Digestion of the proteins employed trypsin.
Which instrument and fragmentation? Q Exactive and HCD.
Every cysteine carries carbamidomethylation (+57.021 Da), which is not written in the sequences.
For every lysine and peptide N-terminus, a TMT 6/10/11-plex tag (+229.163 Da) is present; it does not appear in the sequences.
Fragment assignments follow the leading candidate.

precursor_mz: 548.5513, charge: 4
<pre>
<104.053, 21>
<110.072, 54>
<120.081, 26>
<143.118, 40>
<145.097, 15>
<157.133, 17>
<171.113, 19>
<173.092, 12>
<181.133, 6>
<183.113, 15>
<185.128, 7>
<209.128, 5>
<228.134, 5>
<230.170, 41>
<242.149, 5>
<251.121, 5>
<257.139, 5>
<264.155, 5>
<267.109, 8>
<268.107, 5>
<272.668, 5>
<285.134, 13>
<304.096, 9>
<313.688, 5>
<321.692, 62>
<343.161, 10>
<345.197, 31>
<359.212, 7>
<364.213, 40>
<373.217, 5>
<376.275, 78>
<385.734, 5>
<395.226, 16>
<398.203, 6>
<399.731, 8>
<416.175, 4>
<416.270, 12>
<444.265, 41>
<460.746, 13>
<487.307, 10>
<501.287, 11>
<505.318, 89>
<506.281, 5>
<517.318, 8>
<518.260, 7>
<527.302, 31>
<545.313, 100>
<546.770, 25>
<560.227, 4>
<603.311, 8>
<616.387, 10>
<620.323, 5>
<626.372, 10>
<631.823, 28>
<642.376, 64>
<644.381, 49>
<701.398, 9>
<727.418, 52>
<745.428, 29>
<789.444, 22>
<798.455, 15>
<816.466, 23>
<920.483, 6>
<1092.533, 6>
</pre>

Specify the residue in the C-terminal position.
Lysine, symbol K.

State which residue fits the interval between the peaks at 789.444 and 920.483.
The observed gap, 131.039, agrees with the residue mass of methionine (M), 131.040.

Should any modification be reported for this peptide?
No, none.

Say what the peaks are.
545.313 → b3+
505.318 → y2+
376.275 → y1+
642.376 → y3+
321.692 → y3++
110.072 → Imm-H
727.418 → b5-H2O+
644.381 → b4+
444.265 → b2+
230.170 → intact tag
143.118 → internal-IG-CO
527.302 → b3-H2O+
345.197 → b1+
745.428 → b5+
631.823 → y9++
120.081 → Imm-F
546.770 → y7++
816.466 → b6+
789.444 → y4+
104.053 → Imm-M
171.113 → internal-IG
157.133 → internal-AI-CO
395.226 → y4++
798.455 → b6-H2O+
145.097 → internal-TA-CO
285.134 → internal-FH
460.746 → y5++
416.270 → a2+
173.092 → internal-TA
487.307 → y2-H2O+
343.161 → internal-GIGD
626.372 → b4-H2O+
616.387 → a4+
304.096 → internal-GDM
517.318 → a3+
267.109 → internal-HE
603.311 → y8++
185.128 → internal-AI
518.260 → y6++
920.483 → y5+
1092.533 → y7+
228.134 → internal-GIG
257.139 → internal-FH-CO
242.149 → internal-AIG
416.175 → internal-MFH

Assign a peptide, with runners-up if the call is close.
* DVTVTAIGIGDMFHEK, probability 0.99

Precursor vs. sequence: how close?
The expected m/z is 548.5513, making the error 0.0 ppm.

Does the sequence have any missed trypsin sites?
Zero.

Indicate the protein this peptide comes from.
Collagen alpha-2(VI) chain (COL6A2, P12110), residues 751 to 766.